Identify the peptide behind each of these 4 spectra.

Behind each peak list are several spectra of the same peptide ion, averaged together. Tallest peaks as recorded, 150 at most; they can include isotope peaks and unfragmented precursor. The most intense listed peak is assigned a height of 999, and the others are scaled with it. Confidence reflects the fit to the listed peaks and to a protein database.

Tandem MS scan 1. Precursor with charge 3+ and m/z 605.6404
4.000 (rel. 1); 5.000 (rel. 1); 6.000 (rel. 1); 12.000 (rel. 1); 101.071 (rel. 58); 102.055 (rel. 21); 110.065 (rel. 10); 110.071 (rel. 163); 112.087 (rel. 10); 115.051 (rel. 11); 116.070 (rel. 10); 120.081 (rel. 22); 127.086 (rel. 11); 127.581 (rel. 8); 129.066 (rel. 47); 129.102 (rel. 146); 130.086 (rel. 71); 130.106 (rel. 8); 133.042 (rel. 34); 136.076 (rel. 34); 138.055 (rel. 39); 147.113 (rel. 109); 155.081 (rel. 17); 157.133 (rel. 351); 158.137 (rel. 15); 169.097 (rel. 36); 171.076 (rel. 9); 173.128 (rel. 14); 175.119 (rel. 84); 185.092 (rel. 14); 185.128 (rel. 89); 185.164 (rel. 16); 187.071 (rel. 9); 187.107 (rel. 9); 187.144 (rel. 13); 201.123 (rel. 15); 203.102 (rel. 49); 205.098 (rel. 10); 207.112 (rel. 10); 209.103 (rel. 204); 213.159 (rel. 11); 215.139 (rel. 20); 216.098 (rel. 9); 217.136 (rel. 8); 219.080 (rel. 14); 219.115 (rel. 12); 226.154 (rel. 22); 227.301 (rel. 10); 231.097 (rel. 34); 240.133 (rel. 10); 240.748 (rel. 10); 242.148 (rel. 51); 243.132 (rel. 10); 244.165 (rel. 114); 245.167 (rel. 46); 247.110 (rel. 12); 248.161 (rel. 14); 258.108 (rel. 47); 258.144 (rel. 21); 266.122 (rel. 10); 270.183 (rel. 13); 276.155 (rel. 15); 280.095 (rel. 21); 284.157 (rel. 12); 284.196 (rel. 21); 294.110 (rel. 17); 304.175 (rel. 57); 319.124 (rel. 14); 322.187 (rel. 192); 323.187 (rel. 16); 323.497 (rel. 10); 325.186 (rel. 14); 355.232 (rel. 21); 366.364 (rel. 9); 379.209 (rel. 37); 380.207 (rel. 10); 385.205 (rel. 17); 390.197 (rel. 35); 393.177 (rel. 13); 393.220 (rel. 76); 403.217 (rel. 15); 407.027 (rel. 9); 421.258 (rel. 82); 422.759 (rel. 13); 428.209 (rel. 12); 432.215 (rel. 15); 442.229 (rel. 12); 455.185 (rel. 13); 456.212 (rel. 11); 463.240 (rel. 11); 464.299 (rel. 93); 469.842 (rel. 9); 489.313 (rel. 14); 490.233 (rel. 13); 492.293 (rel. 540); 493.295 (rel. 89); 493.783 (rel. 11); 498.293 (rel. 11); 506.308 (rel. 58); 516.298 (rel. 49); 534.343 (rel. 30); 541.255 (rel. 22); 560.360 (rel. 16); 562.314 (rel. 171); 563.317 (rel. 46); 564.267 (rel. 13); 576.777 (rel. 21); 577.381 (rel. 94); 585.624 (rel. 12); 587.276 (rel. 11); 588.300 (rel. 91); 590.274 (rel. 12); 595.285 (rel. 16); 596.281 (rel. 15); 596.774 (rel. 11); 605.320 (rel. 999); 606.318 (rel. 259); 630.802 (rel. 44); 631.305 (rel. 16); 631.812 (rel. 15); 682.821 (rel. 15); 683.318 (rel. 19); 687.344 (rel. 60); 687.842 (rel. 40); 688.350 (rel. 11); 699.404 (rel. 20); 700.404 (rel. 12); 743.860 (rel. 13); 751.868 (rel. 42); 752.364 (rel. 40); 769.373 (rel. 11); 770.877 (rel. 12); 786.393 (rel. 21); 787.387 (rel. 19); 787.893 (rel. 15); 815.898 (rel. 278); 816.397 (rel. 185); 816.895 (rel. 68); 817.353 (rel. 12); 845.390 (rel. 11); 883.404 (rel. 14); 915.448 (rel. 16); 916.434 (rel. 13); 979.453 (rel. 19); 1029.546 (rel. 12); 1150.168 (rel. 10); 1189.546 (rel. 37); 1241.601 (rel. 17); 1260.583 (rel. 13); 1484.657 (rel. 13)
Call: AIGAELAC(cam)SRPVAENEK (very high)
Molecular formula: C75H127N23O27S
Monoisotopic mass: 1813.8992 Da
From protein: Protein FixB (fixB, P31574)
Position in protein: 220-236
Peak labels:
  147.113 y1
  276.155 y2
  390.197 y3
  590.274 y5
  1189.546 y10
  595.285 y10++
  1260.583 y11
  630.802 y11++
  687.344 y12++
  751.868 y13++
  815.898 y15++
  185.128 b2
  242.148 b3
  442.229 b5
  786.393 b8
  129.102 y1-H2O
  130.086 y1-NH3
  258.144 y2-H2O
  769.373 y7-NH3
  463.240 y8-NH3++
  157.133 a2
  258.108 internal-GAE
  385.205 internal-AELA
  102.055 imm(E)
  112.087 imm(R-NH3)
  133.042 imm(C(cam))
  130.106 y1-H2O isotope
  158.137 a2 isotope
  631.305 y11++ isotope
  631.812 y11++ 2nd isotope
  687.842 y12++ isotope
  688.350 y12++ 2nd isotope
  752.364 y13++ isotope
  787.387 b8 isotope
  816.397 y15++ isotope
  816.895 y15++ 2nd isotope

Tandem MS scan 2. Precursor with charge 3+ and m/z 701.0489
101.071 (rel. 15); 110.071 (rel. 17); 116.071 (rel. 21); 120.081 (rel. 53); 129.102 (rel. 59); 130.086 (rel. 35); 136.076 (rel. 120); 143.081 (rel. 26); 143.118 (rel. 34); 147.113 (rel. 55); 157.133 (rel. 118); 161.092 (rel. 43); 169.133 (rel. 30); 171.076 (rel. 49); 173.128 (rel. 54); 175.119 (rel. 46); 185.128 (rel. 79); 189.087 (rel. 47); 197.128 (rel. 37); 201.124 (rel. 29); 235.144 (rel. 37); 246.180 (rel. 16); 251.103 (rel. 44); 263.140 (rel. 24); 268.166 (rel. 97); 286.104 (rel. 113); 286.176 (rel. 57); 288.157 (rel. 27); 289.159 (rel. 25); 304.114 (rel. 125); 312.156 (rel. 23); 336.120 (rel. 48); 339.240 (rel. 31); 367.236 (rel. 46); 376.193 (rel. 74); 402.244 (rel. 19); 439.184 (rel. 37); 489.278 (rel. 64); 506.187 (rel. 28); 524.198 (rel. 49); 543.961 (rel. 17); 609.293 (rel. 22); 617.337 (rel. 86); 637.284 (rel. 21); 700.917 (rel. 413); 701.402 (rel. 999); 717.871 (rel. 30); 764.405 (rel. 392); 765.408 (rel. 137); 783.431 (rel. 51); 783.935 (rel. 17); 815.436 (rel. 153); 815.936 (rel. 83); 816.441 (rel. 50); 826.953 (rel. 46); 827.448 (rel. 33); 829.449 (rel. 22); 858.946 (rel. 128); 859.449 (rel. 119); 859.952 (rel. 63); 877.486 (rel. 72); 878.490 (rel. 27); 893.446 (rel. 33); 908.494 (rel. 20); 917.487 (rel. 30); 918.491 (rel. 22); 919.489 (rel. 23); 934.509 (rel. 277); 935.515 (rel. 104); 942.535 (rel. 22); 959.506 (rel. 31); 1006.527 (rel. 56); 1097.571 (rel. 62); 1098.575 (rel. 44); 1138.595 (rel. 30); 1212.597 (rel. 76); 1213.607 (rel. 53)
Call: ALTVSPVDAQIIDM(ox)TKLNR (very high)
Molecular formula: C90H157N25O30S
Monoisotopic mass: 2100.1249 Da
Peak labels:
  175.119 y1
  402.244 y3
  893.446 y7
  1006.527 y8
  815.436 y14++
  858.946 y15++
  908.494 y16++
  185.128 b2
  286.176 b3
  783.431 b8
  829.449 y7-CH4SO
  942.535 y8-CH4SO
  826.953 y15-CH4SO++
  268.166 b3-H2O
  367.236 b4-H2O
  157.133 a2
  288.157 internal-TVS
  312.156 internal-PVD
  101.071 imm(Q)
  815.936 y14++ isotope
  816.441 y14++ 2nd isotope
  827.448 y15-CH4SO++ isotope
  859.449 y15++ isotope
  859.952 y15++ 2nd isotope

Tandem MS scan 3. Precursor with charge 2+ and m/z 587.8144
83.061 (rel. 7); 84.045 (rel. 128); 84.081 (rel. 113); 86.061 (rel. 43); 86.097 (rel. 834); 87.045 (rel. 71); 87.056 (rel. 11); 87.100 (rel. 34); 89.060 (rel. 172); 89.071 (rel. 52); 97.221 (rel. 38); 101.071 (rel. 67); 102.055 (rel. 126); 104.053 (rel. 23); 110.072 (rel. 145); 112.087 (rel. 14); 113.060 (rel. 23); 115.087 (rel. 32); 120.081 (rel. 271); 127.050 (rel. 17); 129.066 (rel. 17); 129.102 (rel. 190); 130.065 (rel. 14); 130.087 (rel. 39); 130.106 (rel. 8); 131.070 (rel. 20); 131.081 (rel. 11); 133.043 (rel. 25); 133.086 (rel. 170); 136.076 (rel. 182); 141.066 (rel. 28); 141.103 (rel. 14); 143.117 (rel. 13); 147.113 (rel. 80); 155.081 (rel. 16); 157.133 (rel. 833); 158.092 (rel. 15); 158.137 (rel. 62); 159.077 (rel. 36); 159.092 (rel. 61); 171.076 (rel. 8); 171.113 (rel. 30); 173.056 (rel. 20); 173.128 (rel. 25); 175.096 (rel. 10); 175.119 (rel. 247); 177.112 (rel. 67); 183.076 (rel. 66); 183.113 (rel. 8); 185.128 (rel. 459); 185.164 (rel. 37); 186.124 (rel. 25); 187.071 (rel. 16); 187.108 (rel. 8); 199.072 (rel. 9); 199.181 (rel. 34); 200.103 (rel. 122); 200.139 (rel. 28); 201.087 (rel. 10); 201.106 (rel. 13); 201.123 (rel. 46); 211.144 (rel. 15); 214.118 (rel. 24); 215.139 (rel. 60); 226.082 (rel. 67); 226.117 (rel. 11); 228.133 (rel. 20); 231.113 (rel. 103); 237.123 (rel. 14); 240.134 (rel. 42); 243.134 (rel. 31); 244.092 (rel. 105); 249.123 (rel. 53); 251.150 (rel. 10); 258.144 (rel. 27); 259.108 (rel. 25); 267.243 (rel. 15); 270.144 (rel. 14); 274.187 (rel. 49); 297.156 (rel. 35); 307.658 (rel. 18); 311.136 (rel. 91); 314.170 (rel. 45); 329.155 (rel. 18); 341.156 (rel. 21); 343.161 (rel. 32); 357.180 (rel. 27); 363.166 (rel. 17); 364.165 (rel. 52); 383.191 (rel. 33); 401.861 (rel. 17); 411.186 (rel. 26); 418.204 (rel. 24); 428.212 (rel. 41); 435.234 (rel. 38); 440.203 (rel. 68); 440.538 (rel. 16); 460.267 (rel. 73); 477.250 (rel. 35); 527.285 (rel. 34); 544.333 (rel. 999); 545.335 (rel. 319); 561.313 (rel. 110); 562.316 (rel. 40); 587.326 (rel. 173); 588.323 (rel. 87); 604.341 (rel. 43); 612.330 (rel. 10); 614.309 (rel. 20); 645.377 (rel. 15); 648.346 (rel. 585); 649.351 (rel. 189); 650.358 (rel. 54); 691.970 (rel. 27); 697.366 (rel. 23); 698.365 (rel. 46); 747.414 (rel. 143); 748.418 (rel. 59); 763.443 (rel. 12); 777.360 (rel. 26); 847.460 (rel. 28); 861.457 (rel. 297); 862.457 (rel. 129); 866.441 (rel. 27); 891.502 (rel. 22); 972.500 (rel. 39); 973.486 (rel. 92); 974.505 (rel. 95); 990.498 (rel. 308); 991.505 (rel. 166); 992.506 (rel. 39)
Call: ALENVSTWVR (very high)
Molecular formula: C52H83N15O16
Monoisotopic mass: 1173.6142 Da
From protein: Protein HemX (hemX, P09127)
Position in protein: 305-314
Peak labels:
  175.119 y1
  274.187 y2
  460.267 y3
  561.313 y4
  648.346 y5
  747.414 y6
  861.457 y7
  990.498 y8
  185.128 b2
  314.170 b3
  428.212 b4
  527.285 b5
  614.309 b6
  158.092 y1-NH3
  411.186 b4-NH3
  157.133 a2
  186.124 internal-NV-CO
  187.108 internal-VS
  214.118 internal-NV
  215.139 internal-LE-CO
  226.082 internal-EN-H2O
  243.134 internal-LE
  244.092 internal-EN
  343.161 internal-ENV
  357.180 internal-LEN
  84.045 imm(E-H2O)
  86.097 imm(L/I)
  87.056 imm(N)
  102.055 imm(E)
  112.087 imm(R-NH3)
  159.092 imm(W)
  87.100 imm(L/I) isotope
  158.137 a2 isotope
  562.316 y4 isotope
  649.351 y5 isotope
  650.358 y5 2nd isotope
  748.418 y6 isotope
  862.457 y7 isotope
  991.505 y8 isotope
  992.506 y8 2nd isotope

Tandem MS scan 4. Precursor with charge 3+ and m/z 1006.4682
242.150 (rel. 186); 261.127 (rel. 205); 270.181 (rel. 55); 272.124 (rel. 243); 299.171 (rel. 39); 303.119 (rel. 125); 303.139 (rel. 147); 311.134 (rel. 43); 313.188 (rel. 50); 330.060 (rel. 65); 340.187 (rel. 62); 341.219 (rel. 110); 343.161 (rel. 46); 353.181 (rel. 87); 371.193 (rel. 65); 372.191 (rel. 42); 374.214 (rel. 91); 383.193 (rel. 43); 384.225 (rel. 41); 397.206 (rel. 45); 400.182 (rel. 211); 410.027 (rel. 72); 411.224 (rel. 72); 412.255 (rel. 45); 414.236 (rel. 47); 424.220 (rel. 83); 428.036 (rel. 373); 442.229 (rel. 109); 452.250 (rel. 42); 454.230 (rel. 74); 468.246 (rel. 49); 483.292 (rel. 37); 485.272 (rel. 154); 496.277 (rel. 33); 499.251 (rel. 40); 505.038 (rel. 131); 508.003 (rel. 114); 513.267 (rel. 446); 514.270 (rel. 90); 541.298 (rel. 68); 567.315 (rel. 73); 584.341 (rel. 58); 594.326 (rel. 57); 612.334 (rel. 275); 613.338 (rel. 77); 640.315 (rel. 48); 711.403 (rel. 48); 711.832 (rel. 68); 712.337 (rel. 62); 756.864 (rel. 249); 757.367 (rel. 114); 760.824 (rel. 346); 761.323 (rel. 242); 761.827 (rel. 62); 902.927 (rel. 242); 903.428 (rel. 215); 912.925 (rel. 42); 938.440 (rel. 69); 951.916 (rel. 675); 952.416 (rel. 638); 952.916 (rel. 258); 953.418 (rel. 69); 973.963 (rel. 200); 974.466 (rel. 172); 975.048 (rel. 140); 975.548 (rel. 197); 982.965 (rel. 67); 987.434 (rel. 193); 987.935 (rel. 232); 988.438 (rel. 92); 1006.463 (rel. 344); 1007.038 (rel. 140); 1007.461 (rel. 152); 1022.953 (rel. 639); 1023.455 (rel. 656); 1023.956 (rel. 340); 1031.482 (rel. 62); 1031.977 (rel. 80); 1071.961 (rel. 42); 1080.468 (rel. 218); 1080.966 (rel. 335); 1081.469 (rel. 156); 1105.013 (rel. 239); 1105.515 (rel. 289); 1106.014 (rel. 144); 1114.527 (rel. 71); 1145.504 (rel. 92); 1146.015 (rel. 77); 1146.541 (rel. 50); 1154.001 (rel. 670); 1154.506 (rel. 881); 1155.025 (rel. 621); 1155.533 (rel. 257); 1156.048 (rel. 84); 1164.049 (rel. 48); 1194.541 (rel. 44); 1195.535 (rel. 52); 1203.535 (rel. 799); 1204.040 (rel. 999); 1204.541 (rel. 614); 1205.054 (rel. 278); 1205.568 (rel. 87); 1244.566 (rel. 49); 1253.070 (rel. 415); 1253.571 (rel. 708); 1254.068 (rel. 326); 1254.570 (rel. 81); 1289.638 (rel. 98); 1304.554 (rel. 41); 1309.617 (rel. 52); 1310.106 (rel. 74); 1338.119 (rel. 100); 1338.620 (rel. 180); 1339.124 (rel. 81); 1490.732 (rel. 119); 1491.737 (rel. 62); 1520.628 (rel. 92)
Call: AAEAGLVVFDAAPGLDSEAGYRH(ph)HEAQR (very high)
Molecular formula: C127H194N39O45P
Monoisotopic mass: 3016.3829 Da
Peak labels:
  374.214 y3
  640.315 y5
  1304.554 y10
  1520.628 y12
  760.824 y12++
  951.916 y16++
  987.434 y17++
  1022.953 y18++
  1080.468 y19++
  1154.001 y20++
  1203.535 y21++
  1253.070 y22++
  1309.617 y23++
  1338.119 y24++
  272.124 b3
  343.161 b4
  400.182 b5
  513.267 b6
  612.334 b7
  711.403 b8
  1071.961 y19-NH3++
  1244.566 y22-NH3++
  594.326 b7-H2O
  372.191 a5
  485.272 a6
  584.341 a7
  1006.463 prec+++
  242.150 internal-AGL
  270.181 internal-GLV
  341.219 internal-AGLV
  371.193 internal-EAGL
  383.193 internal-PGLD
  514.270 b6 isotope
  613.338 b7 isotope
  761.323 y12++ isotope
  761.827 y12++ 2nd isotope
  952.416 y16++ isotope
  952.916 y16++ 2nd isotope
  953.418 y16++ 3rd isotope
  987.935 y17++ isotope
  988.438 y17++ 2nd isotope
  1023.455 y18++ isotope
  1023.956 y18++ 2nd isotope
  1080.966 y19++ isotope
  1081.469 y19++ 2nd isotope
  1154.506 y20++ isotope
  1155.025 y20++ 2nd isotope
  1155.533 y20++ 3rd isotope
  1204.040 y21++ isotope
  1204.541 y21++ 2nd isotope
  1205.054 y21++ 3rd isotope
  1253.571 y22++ isotope
  1254.068 y22++ 2nd isotope
  1254.570 y22++ 3rd isotope
  1310.106 y23++ isotope
  1338.620 y24++ isotope
  1339.124 y24++ 2nd isotope

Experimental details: Taxon: Escherichia coli. The data were collected using HCD fragmentation.